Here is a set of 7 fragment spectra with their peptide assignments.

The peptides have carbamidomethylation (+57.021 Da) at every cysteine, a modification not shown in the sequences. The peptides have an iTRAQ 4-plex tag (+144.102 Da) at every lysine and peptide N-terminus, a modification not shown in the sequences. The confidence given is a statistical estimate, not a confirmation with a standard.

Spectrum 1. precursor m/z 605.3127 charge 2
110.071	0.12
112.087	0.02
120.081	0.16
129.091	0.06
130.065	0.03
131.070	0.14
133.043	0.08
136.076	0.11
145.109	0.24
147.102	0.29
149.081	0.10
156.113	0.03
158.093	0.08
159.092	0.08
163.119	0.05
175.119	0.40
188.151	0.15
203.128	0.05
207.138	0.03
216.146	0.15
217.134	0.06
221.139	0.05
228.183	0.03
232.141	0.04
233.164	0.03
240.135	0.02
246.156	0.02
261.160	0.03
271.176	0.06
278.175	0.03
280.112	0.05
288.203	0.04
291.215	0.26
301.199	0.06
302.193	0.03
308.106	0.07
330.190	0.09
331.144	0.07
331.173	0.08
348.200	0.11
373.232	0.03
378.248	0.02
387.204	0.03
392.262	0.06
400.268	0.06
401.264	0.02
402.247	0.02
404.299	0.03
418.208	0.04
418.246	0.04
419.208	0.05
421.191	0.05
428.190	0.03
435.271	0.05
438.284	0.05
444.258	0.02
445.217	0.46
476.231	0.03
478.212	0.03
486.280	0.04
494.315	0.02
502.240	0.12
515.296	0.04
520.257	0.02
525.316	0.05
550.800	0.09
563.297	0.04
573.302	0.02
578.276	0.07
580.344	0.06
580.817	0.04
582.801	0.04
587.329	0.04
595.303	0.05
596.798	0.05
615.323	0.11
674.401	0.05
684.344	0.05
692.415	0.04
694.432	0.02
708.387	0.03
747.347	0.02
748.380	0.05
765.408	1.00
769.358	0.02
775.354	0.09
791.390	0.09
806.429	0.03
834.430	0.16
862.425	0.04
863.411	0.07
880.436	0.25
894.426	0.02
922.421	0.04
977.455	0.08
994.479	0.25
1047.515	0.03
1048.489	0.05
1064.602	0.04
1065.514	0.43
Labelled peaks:
| m/z | ion |
|---|---|
| 765.408 | y6+ |
| 445.217 | b3+ |
| 175.119 | y1+ |
| 994.479 | y8+ |
| 880.436 | y7+ |
| 145.109 | cleaved tag |
| 120.081 | imm F |
| 216.146 | b1+ |
| 188.151 | a1+ |
| 502.240 | b4+ |
| 615.323 | b5+ |
| 330.190 | b2+ |
| 775.354 | b6+ |
| 133.043 | imm C(cam) |
| 977.455 | y8-NH3+ |
| 158.093 | y1-NH3+ |
| 331.144 | internal GIC |
| 578.276 | y4-NH3+ |
| 863.411 | y7-NH3+ |
| 308.106 | internal CF |
| 271.176 | y2-NH3+ |
| 595.303 | y4+ |
| 748.380 | y6-NH3+ |
| 421.191 | internal ICF |
| 596.798 | precursor-NH3++ |
| 280.112 | internal CF-CO |
| 435.271 | y3+ |
| 288.203 | y2+ |
| 587.329 | a5+ |
| 418.246 | y3-NH3+ |
| 922.421 | b7+ |
| 478.212 | internal GICF |
| 708.387 | y5+ |
| 302.193 | a2+ |
| 233.164 | internal FL-CO |
| 261.160 | internal FL |
| 428.190 | b3-NH3+ |
| 894.426 | a7+ |
| 112.087 | imm R-NH3 |
Candidates, best first: {"ANN[Deamidated]GICFLR": "99%"}
Formula: C49[13C]3H84N15[15N]O15S
Theoretical neutral mass: 1208.6094 Da
Bond coverage: 8 of 8

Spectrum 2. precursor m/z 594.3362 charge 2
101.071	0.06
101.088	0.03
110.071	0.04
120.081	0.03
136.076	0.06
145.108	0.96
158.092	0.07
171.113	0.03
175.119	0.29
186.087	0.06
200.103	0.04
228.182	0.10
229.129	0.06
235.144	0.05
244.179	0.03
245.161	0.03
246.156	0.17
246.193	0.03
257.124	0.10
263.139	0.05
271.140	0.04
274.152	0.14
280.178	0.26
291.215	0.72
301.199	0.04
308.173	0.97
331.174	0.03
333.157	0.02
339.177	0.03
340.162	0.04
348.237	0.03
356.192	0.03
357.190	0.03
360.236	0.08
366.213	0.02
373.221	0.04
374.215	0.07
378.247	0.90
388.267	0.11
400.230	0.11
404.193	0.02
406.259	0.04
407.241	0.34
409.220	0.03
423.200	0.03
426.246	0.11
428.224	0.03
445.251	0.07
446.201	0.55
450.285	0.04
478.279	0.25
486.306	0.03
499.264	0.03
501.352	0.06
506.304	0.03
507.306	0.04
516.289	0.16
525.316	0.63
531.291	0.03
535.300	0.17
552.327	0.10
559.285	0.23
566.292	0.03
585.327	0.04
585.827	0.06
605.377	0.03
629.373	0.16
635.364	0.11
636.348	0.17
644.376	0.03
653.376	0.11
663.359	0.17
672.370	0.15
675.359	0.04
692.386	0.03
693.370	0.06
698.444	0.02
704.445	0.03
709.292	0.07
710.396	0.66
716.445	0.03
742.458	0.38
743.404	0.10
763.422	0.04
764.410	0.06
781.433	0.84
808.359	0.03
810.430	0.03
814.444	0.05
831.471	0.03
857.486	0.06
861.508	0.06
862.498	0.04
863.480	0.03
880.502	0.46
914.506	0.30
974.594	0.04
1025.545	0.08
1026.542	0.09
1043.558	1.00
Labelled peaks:
| m/z | ion |
|---|---|
| 308.173 | b1+ |
| 145.108 | cleaved tag |
| 378.247 | y2+ |
| 781.433 | y6+ |
| 291.215 | y1+ |
| 710.396 | y5+ |
| 525.316 | y3+ |
| 880.502 | y7+ |
| 407.241 | b2+ |
| 280.178 | a1+ |
| 478.279 | b3+ |
| 535.300 | b4+ |
| 663.359 | b5+ |
| 636.348 | y4-NH3+ |
| 635.364 | y4-H2O+ |
| 653.376 | y4+ |
| 257.124 | internal AGQ |
| 360.236 | y2-H2O+ |
| 158.092 | internal GQ-CO |
| 764.410 | y6-NH3+ |
| 186.087 | internal GQ |
| 101.071 | imm Q |
| 136.076 | imm Y |
| 585.827 | precursor-NH3++ |
| 693.370 | y5-NH3+ |
| 450.285 | a3+ |
| 507.306 | y3-H2O+ |
| 585.327 | precursor-H2O++ |
| 862.498 | y7-H2O+ |
| 763.422 | y6-H2O+ |
| 863.480 | y7-NH3+ |
| 120.081 | imm F |
| 356.192 | internal VAGQ |
| 810.430 | b6+ |
| 171.113 | internal VA |
| 692.386 | y5-H2O+ |
| 404.193 | internal AGQF |
| 333.157 | internal GQF |
Candidates, best first: {"YVAGQFSK": "99%"}
Formula: C50[13C]6H86N12[15N]2O14
Theoretical neutral mass: 1186.6590 Da
Bond coverage: 7 of 7

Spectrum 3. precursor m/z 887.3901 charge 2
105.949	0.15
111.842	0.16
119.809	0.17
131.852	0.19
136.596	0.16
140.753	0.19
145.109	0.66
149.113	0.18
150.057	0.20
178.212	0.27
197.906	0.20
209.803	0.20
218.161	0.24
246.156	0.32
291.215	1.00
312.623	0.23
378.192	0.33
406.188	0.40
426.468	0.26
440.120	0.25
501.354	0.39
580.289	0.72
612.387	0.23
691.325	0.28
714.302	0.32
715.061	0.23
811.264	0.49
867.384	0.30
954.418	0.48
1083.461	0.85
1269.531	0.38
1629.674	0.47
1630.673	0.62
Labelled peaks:
| m/z | ion |
|---|---|
| 291.215 | y1+ |
| 1083.461 | y8+ |
| 145.109 | cleaved tag |
| 954.418 | y7+ |
| 406.188 | b2+ |
| 1269.531 | y10+ |
| 378.192 | a2+ |
| 246.156 | b1+ |
| 867.384 | y6+ |
| 691.325 | b5+ |
| 440.120 | internal AGCE[Cation:Na] |
| 218.161 | a1+ |
Candidates, best first: {"TCVADESHAGCEK with a sodium ion in place of a proton (+21.982 Da) (unlocalised)": "90%"}

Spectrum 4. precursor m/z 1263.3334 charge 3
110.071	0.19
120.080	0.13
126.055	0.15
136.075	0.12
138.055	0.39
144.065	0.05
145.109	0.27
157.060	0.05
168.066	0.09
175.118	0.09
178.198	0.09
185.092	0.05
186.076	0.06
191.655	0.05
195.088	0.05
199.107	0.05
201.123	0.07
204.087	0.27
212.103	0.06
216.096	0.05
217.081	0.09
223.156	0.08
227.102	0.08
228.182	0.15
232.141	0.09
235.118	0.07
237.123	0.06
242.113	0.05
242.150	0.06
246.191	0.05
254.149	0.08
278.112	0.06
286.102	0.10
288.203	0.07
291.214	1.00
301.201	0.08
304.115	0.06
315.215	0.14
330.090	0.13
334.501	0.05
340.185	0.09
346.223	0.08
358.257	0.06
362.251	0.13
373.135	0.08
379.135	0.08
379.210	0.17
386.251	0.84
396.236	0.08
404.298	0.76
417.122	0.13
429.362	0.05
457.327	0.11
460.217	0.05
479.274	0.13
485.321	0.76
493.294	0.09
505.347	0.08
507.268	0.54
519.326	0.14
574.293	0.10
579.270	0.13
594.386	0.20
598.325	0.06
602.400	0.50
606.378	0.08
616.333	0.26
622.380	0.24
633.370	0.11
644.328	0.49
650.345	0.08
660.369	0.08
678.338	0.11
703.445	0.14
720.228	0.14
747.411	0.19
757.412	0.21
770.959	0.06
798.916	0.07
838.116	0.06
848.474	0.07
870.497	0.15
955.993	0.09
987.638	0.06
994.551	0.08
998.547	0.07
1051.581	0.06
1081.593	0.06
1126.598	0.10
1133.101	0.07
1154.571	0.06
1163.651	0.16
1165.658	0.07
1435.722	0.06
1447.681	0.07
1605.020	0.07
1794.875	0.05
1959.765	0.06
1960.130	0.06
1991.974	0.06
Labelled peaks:
| m/z | ion |
|---|---|
| 291.214 | y1+ |
| 404.298 | y2+ |
| 507.268 | b3+ |
| 644.328 | b4+ |
| 145.109 | cleaved tag |
| 616.333 | a4+ |
| 757.412 | b5+ |
| 110.071 | imm H |
| 747.411 | y5+ |
| 379.210 | b2+ |
| 1163.651 | y9+ |
| 870.497 | b6+ |
| 519.326 | y3+ |
| 120.080 | imm F |
| 479.274 | a3+ |
| 633.370 | y4+ |
| 232.141 | b1+ |
| 955.993 | b15++ |
| 1133.101 | b18++ |
| 998.547 | b7+ |
| 598.325 | b9-NH3++ |
| 1081.593 | b8-H2O+ |
Candidates, best first: {"SFQHLLQTLNRPDSELQLSTGN[Deamidated]GLFVNNDLK": "85%"}
Formula: C161[13C]6H267N45[15N]2O53
Theoretical neutral mass: 3786.9784 Da
Bond coverage: 15 of 30

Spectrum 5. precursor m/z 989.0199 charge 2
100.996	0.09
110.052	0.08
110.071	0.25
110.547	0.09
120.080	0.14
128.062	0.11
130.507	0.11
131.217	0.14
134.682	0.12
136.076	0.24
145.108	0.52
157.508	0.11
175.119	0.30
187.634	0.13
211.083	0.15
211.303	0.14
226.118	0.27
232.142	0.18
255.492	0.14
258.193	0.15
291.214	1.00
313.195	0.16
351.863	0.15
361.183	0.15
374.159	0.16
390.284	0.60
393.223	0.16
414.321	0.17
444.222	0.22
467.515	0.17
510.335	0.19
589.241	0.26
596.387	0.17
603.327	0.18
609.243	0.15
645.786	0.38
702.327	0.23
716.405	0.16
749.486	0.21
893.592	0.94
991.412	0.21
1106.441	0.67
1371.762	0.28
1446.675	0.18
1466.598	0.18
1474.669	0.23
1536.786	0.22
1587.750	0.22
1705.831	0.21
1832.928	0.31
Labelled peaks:
| m/z | ion |
|---|---|
| 291.214 | y1+ |
| 1106.441 | b9+ |
| 390.284 | y2+ |
| 145.108 | cleaved tag |
| 1371.762 | y11+ |
| 1474.669 | b13+ |
| 444.222 | b3-H2O+ |
| 1587.750 | b14+ |
| 991.412 | b8+ |
| 232.142 | b1+ |
| 361.183 | b2+ |
| 120.080 | imm F |
Candidates, best first: {"SETSGSFEDALLAIVK with a sodium ion in place of a proton (+21.982 Da) (unlocalised)": "90%"}

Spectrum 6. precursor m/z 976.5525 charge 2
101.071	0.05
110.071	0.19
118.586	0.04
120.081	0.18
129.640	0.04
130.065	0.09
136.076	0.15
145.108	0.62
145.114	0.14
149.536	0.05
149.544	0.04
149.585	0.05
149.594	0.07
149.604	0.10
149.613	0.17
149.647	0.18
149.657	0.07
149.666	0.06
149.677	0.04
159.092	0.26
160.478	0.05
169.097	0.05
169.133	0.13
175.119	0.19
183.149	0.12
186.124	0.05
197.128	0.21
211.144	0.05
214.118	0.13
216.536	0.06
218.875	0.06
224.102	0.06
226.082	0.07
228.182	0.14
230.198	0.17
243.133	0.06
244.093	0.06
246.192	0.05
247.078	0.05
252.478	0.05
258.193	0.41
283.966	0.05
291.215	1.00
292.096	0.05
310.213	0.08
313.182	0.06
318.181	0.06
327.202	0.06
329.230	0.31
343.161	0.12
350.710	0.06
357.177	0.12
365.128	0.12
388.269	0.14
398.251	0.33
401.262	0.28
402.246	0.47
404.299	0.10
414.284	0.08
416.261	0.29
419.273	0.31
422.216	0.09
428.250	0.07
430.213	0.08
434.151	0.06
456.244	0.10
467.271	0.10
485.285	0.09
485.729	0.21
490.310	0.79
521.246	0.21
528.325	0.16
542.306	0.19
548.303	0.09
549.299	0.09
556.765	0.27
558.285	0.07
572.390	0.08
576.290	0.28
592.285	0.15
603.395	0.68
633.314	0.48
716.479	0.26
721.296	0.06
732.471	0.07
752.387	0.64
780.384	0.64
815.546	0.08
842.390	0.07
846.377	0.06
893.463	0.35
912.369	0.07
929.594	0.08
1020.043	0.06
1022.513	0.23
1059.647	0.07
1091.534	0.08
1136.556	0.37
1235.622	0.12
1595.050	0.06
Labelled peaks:
| m/z | ion |
|---|---|
| 291.215 | y1+ |
| 490.310 | y3+ |
| 603.395 | y4+ |
| 780.384 | b6+ |
| 752.387 | a6+ |
| 145.108 | cleaved tag |
| 633.314 | b5+ |
| 402.246 | y2-NH3+ |
| 258.193 | b1+ |
| 1136.556 | b9+ |
| 893.463 | b7+ |
| 398.251 | b3-H2O+ |
| 419.273 | y2+ |
| 329.230 | b2+ |
| 416.261 | b3+ |
| 576.290 | b4+ |
| 401.262 | y2-H2O+ |
| 716.479 | y5+ |
| 1022.513 | b8+ |
| 120.081 | imm F |
| 230.198 | a1+ |
| 388.269 | a3+ |
| 214.118 | internal NV |
| 357.177 | internal LEN |
| 1235.622 | b10+ |
| 343.161 | internal ENV |
| 365.128 | internal CGF |
| 456.244 | internal LENV |
| 929.594 | y7+ |
| 815.546 | y6+ |
| 226.082 | internal EN-H2O |
| 558.285 | b4-H2O+ |
| 243.133 | internal LE |
| 327.202 | internal NVI |
| 244.093 | internal EN |
| 318.181 | internal GFL |
| 186.124 | internal NV-CO |
| 101.071 | imm Q |
Candidates, best first: {"LASCGFLENVILAQK selected as M+1": "99%"}
Formula: C82[13C]6H147N21[15N]2O24S
Theoretical neutral mass: 1950.0852 Da
Bond coverage: 14 of 14

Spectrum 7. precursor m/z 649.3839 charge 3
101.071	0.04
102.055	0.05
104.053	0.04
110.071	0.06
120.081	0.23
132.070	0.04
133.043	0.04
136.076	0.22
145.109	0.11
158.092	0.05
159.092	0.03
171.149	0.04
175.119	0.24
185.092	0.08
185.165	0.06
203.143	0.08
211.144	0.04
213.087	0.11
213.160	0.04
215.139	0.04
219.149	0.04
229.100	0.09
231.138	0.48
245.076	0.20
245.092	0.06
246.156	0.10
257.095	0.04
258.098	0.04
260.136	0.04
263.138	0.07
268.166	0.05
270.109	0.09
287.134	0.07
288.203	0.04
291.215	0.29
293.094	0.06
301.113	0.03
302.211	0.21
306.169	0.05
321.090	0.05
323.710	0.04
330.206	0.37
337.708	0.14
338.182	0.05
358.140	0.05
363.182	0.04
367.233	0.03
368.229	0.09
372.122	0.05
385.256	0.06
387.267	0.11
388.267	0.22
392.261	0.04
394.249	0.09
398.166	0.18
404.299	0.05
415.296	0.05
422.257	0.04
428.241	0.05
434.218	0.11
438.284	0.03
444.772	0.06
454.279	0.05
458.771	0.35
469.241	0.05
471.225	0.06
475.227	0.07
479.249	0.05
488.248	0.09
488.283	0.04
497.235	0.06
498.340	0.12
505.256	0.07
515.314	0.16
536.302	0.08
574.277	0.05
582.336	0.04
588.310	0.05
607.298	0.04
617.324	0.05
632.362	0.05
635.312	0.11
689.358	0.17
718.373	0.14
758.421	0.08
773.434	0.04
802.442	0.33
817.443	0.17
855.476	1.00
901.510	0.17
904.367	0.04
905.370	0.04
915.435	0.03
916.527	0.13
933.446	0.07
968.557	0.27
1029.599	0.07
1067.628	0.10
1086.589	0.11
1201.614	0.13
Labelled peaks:
| m/z | ion |
|---|---|
| 458.771 | b5++ |
| 175.119 | y1+ |
| 817.443 | y7+ |
| 515.314 | b6++ |
| 718.373 | y6+ |
| 337.708 | b3++ |
| 916.527 | b5+ |
| 145.109 | cleaved tag |
| 246.156 | y2+ |
| 394.249 | b4++ |
| 617.324 | y5+ |
| 102.055 | imm E |
| 158.092 | y1-NH3+ |
| 488.283 | y4+ |
| 101.071 | imm Q |
Candidates, best first: {"KQELELVVTELEAR selected as M+1": "90%"}
Formula: C80[13C]6H149N21[15N]2O27
Theoretical neutral mass: 1944.1135 Da
Bond coverage: 10 of 13

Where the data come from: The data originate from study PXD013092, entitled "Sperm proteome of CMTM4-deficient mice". The origin of the sample is Mus musculus. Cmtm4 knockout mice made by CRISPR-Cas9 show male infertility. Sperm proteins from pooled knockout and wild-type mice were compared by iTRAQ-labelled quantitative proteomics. Experimental condition: material: sperm; itraq mix: Cmtm4 knockout and wild type. Enzyme used for proteolysis: trypsin. Data were collected on Q Exactive.